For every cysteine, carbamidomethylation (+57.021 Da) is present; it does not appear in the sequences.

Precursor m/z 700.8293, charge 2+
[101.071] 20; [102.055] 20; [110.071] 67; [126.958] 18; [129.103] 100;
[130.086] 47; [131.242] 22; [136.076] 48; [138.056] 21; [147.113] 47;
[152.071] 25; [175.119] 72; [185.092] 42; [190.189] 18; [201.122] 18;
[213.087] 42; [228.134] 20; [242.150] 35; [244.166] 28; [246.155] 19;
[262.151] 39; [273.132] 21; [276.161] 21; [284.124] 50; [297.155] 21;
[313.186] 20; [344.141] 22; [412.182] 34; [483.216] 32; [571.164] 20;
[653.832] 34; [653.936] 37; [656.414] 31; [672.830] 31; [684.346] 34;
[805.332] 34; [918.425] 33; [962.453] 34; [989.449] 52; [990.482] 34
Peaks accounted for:
101.071	imm Q
102.055	imm E
175.119	y1
185.092	a2
213.087	b2
262.151	y2
284.124	b3
297.155	int. PAQ
313.186	int. QAL
412.182	b4
483.216	b5
805.332	y7
918.425	y8
989.449	y9
Best hit: DPAQALNEQGDSR [99%]
Formula: C55H89N19O24
Calculated monoisotopic mass: 1399.6328 Da
Precursor mass error: +8.0 ppm
Bond coverage: 7 of 12
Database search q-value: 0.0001
Protein match: WD repeat and FYVE domain-containing protein 3 (Wdfy3, Q6VNB8)
Observed mass: 1399.644 Da
Residues the ladder does not order: D1-P2, N7-D11

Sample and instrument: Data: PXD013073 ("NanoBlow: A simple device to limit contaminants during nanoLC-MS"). The sample comes from Mus musculus. Sample details: material: brain tryptic digest; dose: 100 ng peptide injected. The protease used was trypsin. Instrument used: Q Exactive. Fragmentation used: HCD.